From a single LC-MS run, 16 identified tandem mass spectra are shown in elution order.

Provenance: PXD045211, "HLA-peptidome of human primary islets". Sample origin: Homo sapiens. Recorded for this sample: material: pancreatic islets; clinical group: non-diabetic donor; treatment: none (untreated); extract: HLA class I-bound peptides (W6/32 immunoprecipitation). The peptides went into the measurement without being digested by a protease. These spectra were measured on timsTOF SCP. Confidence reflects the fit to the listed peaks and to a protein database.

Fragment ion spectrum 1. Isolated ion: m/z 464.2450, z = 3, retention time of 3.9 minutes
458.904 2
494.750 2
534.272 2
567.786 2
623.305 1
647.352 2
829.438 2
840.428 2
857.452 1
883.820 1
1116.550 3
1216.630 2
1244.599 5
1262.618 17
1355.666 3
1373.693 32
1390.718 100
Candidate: KQRDSEIMQQK [0.99]
PTMs: none
Elemental formula: C56H99N19O20S
Calculated monoisotopic mass: 1389.7034 Da
Matched intensity: 78%
From protein: Small EDRK-rich factor 2 (SERF2, P84101)
Assignments: 494.750 b8(2+) | 534.272 y4 | 567.786 y9(2+) | 623.305 y10-17(2+) | 647.352 y5 | 840.428 b7-17 | 857.452 b7 | 1116.550 b9 | 1216.630 a10 | 1244.599 b10 | 1262.618 y10 | 1390.718 parent

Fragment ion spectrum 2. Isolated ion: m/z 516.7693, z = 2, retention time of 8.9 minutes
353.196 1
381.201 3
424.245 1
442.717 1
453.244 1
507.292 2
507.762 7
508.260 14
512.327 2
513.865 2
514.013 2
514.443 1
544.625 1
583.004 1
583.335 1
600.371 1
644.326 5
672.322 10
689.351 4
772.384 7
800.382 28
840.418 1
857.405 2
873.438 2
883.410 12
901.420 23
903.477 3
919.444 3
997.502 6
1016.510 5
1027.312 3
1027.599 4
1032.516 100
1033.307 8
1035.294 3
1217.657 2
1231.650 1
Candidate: RSHAGYQTI [0.98]
PTMs: none
Elemental formula: C44H69N15O14
Calculated monoisotopic mass: 1031.5148 Da
Matched intensity: 78%
From protein: Lysosome-associated membrane glycoprotein 1 (LAMP1, P11279)
Assignments: 353.196 a3 | 381.201 b3 | 442.717 b8-17(2+) | 507.762 parent-18(2+) | 508.260 parent-17(2+) | 644.326 a6 | 672.322 b6 | 772.384 y7-17 | 800.382 b7 | 873.438 a8 | 883.410 b8-18 | 901.420 b8 | 1032.516 parent

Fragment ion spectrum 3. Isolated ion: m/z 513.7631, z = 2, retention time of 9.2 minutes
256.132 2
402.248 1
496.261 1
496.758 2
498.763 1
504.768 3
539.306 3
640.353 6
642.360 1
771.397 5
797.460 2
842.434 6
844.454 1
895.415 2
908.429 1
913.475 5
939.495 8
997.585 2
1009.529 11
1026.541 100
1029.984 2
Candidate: SPAMTHRNL [0.99]
PTMs: none
Elemental formula: C42H71N15O13S
Calculated monoisotopic mass: 1025.5076 Da
Matched intensity: 22%
From protein: Electrogenic sodium bicarbonate cotransporter 1 (SLC4A4, Q9Y6R1)
Assignments: 256.132 b3 | 402.248 y3 | 504.768 parent-18(2+) | 539.306 y4 | 640.353 y5 | 771.397 y6 | 842.434 y7 | 895.415 b8 | 939.495 y8

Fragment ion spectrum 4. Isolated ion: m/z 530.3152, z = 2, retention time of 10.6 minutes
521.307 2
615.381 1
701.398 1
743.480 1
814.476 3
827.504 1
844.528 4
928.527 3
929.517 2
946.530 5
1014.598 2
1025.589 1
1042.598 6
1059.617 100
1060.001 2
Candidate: SQTKQKLNI [0.90]
PTMs: none
Elemental formula: C45H82N14O15
Calculated monoisotopic mass: 1058.6084 Da
Matched intensity: 89%
From protein: Unconventional myosin-Ib (MYO1B, O43795)
Assignments: 521.307 parent-18(2+) | 615.381 y5 | 701.398 b6 | 743.480 y6 | 814.476 b7 | 827.504 y7-17 | 844.528 y7 | 928.527 b8 | 929.517 b8 13C | 1059.617 parent

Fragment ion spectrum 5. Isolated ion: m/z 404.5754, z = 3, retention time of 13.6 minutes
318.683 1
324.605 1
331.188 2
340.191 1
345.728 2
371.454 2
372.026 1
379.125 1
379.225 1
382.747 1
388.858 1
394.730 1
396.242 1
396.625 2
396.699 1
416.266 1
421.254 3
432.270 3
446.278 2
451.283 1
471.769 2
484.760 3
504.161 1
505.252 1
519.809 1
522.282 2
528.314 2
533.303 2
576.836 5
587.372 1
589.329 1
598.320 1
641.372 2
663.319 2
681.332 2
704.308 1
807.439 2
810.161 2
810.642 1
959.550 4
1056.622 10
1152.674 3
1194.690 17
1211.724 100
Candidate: RLHDRIVFR [0.90]
PTMs: none
Elemental formula: C54H90N20O12
Calculated monoisotopic mass: 1210.7047 Da
Matched intensity: 59%
From protein: Pyridoxine-5'-phosphate oxidase (PNPO, Q9NVS9)
Assignments: 331.188 b5-17(2+) | 345.728 y5(2+) | 394.730 y6-17(2+) | 396.242 b6(2+) | 421.254 y3 | 471.769 y7(2+) | 505.252 b4-17 | 519.809 y8-17(2+) | 522.282 b4 | 528.314 y8(2+) | 1211.724 parent

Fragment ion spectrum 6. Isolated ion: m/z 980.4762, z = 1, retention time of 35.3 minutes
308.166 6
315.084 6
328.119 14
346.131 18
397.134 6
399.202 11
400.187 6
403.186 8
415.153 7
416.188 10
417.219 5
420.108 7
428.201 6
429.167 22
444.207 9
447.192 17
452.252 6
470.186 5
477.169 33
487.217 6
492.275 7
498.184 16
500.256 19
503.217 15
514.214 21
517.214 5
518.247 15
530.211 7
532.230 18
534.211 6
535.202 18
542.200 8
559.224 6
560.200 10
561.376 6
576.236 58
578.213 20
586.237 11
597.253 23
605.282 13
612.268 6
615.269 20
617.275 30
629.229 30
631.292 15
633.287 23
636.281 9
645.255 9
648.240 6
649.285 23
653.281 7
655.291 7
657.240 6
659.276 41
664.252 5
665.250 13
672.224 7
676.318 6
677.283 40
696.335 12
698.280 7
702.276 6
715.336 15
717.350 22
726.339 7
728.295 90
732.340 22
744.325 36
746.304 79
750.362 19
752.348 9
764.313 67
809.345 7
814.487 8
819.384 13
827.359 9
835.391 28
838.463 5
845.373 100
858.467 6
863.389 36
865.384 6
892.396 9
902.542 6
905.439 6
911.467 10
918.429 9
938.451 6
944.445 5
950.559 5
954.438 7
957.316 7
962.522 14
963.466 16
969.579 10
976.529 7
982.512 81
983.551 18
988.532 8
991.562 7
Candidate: VMTDETSVV [0.99]
PTMs: none
Elemental formula: C40H69N9O17S
Calculated monoisotopic mass: 979.4532 Da
Matched intensity: 37%
From protein: Pleckstrin homology domain-containing family B member 2 (PLEKHB2, Q96CS7)
Assignments: 328.119 TDE-18 internal | 346.131 TDE internal | 447.192 b4 | 477.169 MTDE internal | 576.236 b5 | 631.292 y6-18 | 649.285 a6 | 659.276 b6-18 | 677.283 b6 | 732.340 y7-18 | 746.304 b7-18 | 750.362 y7 | 764.313 b7 | 835.391 a8 | 845.373 b8-18 | 863.389 b8

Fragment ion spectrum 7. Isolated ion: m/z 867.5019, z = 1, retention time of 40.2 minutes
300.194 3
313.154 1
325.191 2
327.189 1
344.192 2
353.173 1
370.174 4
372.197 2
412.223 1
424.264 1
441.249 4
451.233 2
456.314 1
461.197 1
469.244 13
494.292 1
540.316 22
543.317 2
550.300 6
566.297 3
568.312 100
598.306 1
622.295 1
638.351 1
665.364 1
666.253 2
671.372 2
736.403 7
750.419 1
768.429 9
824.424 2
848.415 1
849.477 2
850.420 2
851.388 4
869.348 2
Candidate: VPQSGVPAL [0.85] / VPGAGSVPAI [0.15]
More than one peptide fits the precursor and some of the fragments.
PTMs: none
Elemental formula: C39H66N10O12
Calculated monoisotopic mass: 866.4862 Da
Matched intensity: 86%
From protein: Ataxin-2-like protein (ATXN2L, Q8WWM7)
Assignments (top candidate): 300.194 y3 | 313.154 PQS internal | 325.191 b3 | 370.174 PQSG internal | 412.223 b4 | 441.249 a5 | 451.233 b5-18 | 469.244 b5 | 540.316 a6 | 543.317 y6 | 550.300 b6-18 | 566.297 PQSGVP internal | 568.312 b6 | 665.364 b7 | 671.372 y7 | 736.403 b8 | 750.419 y8-18 | 768.429 y8

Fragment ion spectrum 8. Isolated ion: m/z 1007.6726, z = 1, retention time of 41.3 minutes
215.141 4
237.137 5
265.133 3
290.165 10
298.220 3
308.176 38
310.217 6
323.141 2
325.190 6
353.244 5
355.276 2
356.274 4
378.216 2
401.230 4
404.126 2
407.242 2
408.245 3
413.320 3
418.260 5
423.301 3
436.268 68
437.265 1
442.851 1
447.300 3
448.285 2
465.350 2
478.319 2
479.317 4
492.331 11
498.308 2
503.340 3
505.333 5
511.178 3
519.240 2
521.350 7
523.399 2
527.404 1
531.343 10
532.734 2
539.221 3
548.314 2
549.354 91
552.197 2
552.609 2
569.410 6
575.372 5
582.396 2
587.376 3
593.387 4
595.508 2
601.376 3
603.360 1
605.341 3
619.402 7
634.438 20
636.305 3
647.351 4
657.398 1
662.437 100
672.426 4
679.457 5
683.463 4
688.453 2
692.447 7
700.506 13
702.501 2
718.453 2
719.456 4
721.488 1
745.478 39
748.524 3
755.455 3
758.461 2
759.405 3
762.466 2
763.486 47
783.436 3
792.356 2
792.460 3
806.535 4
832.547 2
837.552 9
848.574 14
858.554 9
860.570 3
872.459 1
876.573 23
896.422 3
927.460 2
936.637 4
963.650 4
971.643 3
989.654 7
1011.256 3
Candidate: AVHKLLTLI [0.99]
PTMs: none
Elemental formula: C48H86N12O11
Calculated monoisotopic mass: 1006.6539 Da
Matched intensity: 70%
From protein: DNA mismatch repair protein Msh6 (MSH6, P52701)
Assignments: 215.141 LT internal | 237.137 VH internal | 308.176 b3 | 355.276 KLL internal | 418.260 b4-18 | 436.268 b4 | 437.265 b4 13C | 478.319 VHKL internal | 492.331 HKLL internal | 531.343 b5-18 | 549.354 b5 | 634.438 a6 | 662.437 b6 | 683.463 y6-17 | 700.506 y6 | 745.478 b7-18 | 763.486 b7 | 837.552 y7 | 848.574 a8 | 858.554 b8-18 | 876.573 b8 | 936.637 y8 | 989.654 parent-18

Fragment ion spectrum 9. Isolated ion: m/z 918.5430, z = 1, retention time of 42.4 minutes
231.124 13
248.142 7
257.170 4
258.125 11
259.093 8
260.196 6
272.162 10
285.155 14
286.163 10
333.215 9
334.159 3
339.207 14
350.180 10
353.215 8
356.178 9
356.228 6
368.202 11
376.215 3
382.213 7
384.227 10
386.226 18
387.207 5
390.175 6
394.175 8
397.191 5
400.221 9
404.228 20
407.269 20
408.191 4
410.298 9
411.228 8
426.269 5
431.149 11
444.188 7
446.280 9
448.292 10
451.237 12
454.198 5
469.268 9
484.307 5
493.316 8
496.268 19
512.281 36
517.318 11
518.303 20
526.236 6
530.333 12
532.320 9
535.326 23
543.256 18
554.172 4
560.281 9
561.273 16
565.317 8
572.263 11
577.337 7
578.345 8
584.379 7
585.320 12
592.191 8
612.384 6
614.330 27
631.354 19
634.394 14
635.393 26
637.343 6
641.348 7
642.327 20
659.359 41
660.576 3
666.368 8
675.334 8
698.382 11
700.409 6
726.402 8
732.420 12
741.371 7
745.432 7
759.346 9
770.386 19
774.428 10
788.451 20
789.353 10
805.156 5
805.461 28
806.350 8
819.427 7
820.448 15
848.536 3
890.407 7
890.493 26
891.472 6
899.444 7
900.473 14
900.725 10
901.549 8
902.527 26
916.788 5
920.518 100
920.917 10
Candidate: GQVVQFKL [0.99]
PTMs: none
Elemental formula: C43H71N11O11
Calculated monoisotopic mass: 917.5335 Da
Matched intensity: 22%
From protein: Lipoamide acyltransferase component of branched-chain alpha-keto acid dehydrogenase complex, mitochondrial (DBT, P11182)
Assignments: 257.170 a3 | 260.196 y2 | 285.155 b3 | 356.228 a4 | 384.227 b4 | 407.269 y3 | 512.281 b5 | 517.318 y4-18 | 518.303 y4-17 | 535.326 y4 | 631.354 a6 | 634.394 y5 | 641.348 b6-18 | 642.327 b6-17 | 659.359 b6 | 901.549 parent-17

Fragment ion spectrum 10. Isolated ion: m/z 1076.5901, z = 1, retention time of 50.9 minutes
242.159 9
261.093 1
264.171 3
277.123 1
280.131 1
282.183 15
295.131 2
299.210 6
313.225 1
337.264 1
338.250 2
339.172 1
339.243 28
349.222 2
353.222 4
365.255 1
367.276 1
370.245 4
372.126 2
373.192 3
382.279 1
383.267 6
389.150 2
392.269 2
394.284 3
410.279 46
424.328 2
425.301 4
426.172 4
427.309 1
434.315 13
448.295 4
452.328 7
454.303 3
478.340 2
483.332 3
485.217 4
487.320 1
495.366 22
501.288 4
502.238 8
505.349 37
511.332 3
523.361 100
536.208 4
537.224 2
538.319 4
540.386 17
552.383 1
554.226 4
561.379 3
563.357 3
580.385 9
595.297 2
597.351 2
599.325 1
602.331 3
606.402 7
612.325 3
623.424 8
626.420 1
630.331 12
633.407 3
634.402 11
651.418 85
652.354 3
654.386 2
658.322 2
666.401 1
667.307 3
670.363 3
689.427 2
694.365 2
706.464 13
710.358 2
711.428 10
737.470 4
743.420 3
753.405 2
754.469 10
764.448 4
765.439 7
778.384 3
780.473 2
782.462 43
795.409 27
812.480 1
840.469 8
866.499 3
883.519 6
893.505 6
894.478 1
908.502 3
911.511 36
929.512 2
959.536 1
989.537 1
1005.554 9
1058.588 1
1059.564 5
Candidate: APLKLQMEF [0.99]
PTMs: none
Elemental formula: C50H81N11O13S
Calculated monoisotopic mass: 1075.5736 Da
Matched intensity: 75%
From protein: Proteasome maturation protein (POMP, Q9Y244)
Assignments: 261.093 ME internal | 277.123 y2-18 | 282.183 b3 | 295.131 y2 | 339.243 PLK internal | 370.245 KLQ internal | 373.192 LQM internal | 382.279 a4 | 389.150 QME internal | 392.269 b4-18 | 410.279 b4 | 426.172 y3 | 452.328 PLKL internal | 483.332 LKLQ internal | 495.366 a5 | 501.288 KLQM internal | 502.238 LQME internal | 505.349 b5-18 | 523.361 b5 | 536.208 y4-18 | 554.226 y4 | 580.385 PLKLQ internal | 623.424 a6 | 633.407 b6-18 | 634.402 b6-17 | 651.418 b6 | 667.307 y5 | 711.428 PLKLQM internal | 754.469 a7 | 764.448 b7-18 | 765.439 b7-17 | 778.384 y6-17 | 782.462 b7 | 795.409 y6 | 883.519 a8 | 893.505 b8-18 | 894.478 b8-17 | 908.502 y7 | 911.511 b8 | 1005.554 y8 | 1058.588 parent-18 | 1059.564 parent-17

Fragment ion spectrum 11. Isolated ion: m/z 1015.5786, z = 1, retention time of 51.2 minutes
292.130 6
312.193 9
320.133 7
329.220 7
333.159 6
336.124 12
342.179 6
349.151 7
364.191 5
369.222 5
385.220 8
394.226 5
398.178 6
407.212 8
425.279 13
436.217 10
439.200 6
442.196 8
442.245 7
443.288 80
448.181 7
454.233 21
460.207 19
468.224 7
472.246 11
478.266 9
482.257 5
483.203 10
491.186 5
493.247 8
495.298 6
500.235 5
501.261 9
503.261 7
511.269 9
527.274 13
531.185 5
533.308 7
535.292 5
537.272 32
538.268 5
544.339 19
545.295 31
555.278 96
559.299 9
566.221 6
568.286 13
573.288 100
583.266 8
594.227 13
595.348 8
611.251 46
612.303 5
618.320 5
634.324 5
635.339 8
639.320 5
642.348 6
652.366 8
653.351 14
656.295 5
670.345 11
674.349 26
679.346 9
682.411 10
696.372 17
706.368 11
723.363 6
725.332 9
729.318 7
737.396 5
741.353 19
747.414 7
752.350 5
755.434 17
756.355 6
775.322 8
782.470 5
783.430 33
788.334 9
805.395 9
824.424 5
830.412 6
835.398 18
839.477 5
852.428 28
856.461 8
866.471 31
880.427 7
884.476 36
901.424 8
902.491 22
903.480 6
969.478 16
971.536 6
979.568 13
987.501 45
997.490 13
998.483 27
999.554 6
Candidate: LPSSSTPLTL [0.99]
PTMs: none
Elemental formula: C45H78N10O16
Calculated monoisotopic mass: 1014.5597 Da
Matched intensity: 41%
From protein: Tandem C2 domains nuclear protein (TC2N, Q8N9U0)
Assignments: 312.193 TPL internal | 425.279 y4-18 | 443.288 y4 | 454.233 b5-18 | 460.207 PSSST internal | 472.246 b5 | 544.339 y5 | 545.295 a6 | 555.278 b6-18 | 573.288 b6 | 642.348 a7 | 670.345 b7 | 755.434 a8 | 783.430 b8 | 866.471 b9-18 | 884.476 b9 | 902.491 y9 | 903.480 y9 13C

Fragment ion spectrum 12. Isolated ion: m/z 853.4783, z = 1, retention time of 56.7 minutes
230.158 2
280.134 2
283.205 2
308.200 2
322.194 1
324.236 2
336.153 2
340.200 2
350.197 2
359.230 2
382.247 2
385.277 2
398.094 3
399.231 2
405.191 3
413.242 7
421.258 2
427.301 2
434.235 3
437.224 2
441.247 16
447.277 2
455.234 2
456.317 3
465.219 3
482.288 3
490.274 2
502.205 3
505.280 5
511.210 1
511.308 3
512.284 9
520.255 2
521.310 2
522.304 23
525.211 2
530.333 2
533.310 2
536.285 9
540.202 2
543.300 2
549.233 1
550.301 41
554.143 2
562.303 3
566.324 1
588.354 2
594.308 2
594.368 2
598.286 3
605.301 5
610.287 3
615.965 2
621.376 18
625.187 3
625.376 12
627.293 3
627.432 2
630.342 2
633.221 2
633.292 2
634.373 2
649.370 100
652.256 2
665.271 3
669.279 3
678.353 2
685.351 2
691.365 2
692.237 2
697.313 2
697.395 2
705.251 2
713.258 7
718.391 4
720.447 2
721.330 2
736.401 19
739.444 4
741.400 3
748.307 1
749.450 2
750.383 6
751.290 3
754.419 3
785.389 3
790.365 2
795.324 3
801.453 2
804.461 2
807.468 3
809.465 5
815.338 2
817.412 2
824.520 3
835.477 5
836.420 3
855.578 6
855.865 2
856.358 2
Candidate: IDLAHVSV [0.99]
PTMs: none
Elemental formula: C38H64N10O12
Calculated monoisotopic mass: 852.4705 Da
Matched intensity: 53%
From protein: Dipeptidase 1 (DPEP1, P16444)
Assignments: 322.194 LAH internal | 413.242 b4 | 421.258 LAHV internal | 441.247 y4 | 512.284 y5 | 522.304 a5 | 550.301 b5 | 621.376 a6 | 625.376 y6 | 649.370 b6 | 718.391 b7-18 | 736.401 b7 | 835.477 parent-18

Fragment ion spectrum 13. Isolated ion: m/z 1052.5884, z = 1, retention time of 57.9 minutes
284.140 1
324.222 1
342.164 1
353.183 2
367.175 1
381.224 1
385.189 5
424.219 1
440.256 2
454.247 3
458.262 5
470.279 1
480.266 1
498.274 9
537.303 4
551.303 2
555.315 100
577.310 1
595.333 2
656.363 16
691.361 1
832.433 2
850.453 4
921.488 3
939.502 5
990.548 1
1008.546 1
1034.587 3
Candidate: IPWTPPGTAL [0.99]
PTMs: none
Elemental formula: C51H77N11O13
Calculated monoisotopic mass: 1051.5702 Da
Matched intensity: 93%
From protein: Transmembrane protein 179B (TMEM179B, Q7Z7N9)
Assignments: 284.140 PW internal | 353.183 TPPG internal | 367.175 PWT-18 internal | 385.189 PWT internal | 424.219 PPGTA internal | 440.256 y5-18 | 458.262 y5 | 470.279 a4 | 498.274 b4 | 537.303 y6-18 | 555.315 y6 | 577.310 b5-18 | 595.333 b5 | 656.363 y7 | 832.433 b8-18 | 850.453 b8 | 921.488 b9 | 939.502 y9 | 1034.587 parent-18

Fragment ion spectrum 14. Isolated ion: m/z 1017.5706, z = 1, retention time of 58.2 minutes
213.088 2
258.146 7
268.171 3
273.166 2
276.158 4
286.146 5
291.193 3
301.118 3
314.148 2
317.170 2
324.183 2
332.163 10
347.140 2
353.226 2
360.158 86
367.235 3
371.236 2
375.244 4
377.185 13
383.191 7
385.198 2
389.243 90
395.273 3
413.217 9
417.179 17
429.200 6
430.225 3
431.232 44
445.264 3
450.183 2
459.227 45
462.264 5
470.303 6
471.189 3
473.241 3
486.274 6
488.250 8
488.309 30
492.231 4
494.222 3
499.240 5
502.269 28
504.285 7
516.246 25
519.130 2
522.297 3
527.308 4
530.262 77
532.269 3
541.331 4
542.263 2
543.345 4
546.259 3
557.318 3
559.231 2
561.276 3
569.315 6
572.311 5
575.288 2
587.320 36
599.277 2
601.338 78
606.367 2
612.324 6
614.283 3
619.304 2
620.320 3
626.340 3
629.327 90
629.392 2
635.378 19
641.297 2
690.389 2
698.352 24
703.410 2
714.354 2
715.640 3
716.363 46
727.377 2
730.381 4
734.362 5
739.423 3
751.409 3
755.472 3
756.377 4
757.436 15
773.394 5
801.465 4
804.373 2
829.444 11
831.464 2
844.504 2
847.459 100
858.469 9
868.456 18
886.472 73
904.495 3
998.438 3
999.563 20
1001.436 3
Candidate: GLPDFVKEL [0.99]
PTMs: none
Elemental formula: C48H76N10O14
Calculated monoisotopic mass: 1016.5542 Da
Matched intensity: 72%
From protein: Probable maltase-glucoamylase 2 (MGAM2, Q2M2H8)
Assignments: 213.088 PD internal | 258.146 KE internal | 268.171 b3 | 360.158 PDF internal | 371.236 y3-18 | 375.244 FVK internal | 383.191 b4 | 389.243 y3 | 459.227 PDFV internal | 470.303 y4-18 | 473.241 LPDF internal | 488.309 y4 | 502.269 a5 | 504.285 FVKE internal | 530.262 b5 | 587.320 PDFVK internal | 601.338 a6 | 629.327 b6 | 635.378 y5 | 716.363 PDFVKE internal | 739.423 b7-18 | 757.436 b7 | 829.444 y7-18 | 847.459 y7 | 858.469 a8 | 868.456 b8-18 | 886.472 b8 | 999.563 parent-18

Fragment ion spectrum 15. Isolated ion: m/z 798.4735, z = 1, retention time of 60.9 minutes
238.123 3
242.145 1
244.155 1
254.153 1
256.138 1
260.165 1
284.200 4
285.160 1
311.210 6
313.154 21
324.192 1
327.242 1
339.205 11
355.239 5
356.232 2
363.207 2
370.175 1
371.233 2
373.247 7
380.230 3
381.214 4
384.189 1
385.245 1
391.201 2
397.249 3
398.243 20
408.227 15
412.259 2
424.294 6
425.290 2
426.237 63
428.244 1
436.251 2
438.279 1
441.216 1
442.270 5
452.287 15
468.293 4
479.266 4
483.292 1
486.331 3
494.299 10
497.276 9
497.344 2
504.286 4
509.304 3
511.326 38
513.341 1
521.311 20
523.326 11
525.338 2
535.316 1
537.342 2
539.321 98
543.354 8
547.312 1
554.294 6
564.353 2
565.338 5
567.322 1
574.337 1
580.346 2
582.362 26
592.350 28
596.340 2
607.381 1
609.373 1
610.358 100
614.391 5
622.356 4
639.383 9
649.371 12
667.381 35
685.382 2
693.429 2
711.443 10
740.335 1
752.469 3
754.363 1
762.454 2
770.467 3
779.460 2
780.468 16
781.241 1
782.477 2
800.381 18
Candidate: SPAGLLAGL [0.99]
PTMs: none
Elemental formula: C36H63N9O11
Calculated monoisotopic mass: 797.4647 Da
Matched intensity: 78%
From protein: Homeobox protein Nkx-6.1 (NKX6-1, P78426)
Assignments: 260.165 y3 | 284.200 GLL internal | 285.160 a4 | 313.154 b4 | 339.205 PAGL internal | 355.239 y4-18 | 373.247 y4 | 398.243 a5 | 408.227 b5-18 | 426.237 b5 | 452.287 PAGLL internal | 486.331 y5 | 511.326 a6 | 521.311 b6-18 | 523.326 PAGLLA internal | 539.321 b6 | 543.354 y6 | 582.362 a7 | 592.350 b7-18 | 610.358 b7 | 614.391 y7 | 639.383 a8 | 649.371 b8-18 | 667.381 b8 | 711.443 y8 | 780.468 parent-18

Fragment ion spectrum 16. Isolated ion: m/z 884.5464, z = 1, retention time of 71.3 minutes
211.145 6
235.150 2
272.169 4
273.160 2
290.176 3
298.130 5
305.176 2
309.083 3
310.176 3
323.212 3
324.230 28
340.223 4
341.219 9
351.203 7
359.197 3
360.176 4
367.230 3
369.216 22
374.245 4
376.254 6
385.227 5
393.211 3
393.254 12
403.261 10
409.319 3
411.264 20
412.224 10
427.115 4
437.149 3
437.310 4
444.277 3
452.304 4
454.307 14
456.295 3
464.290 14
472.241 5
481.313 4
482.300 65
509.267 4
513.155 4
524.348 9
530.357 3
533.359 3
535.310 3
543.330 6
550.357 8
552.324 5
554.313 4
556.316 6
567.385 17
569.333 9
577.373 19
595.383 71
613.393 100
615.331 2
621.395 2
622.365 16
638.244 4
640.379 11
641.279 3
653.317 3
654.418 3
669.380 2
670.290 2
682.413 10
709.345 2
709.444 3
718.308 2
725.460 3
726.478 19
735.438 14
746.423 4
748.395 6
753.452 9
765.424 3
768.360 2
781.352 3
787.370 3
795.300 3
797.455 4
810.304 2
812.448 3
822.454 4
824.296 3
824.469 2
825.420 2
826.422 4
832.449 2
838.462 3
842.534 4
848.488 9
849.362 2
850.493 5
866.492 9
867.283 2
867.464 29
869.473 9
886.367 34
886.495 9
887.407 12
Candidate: SALPLLSAL [0.98]
PTMs: none
Elemental formula: C41H73N9O12
Calculated monoisotopic mass: 883.5379 Da
Matched intensity: 54%
From protein: General transcription factor 3C polypeptide 3 (GTF3C3, Q9Y5Q9)
Assignments: 211.145 LP internal | 290.176 y3 | 324.230 LPL internal | 341.219 a4 | 351.203 b4-18 | 369.216 b4 | 403.261 y4 | 411.264 PLLS internal | 437.310 LPLL internal | 454.307 a5 | 464.290 b5-18 | 482.300 b5 | 567.385 a6 | 577.373 b6-18 | 595.383 b6 | 613.393 y6 | 654.418 a7 | 682.413 b7 | 725.460 a8 | 726.478 y7 | 735.438 b8-18 | 753.452 b8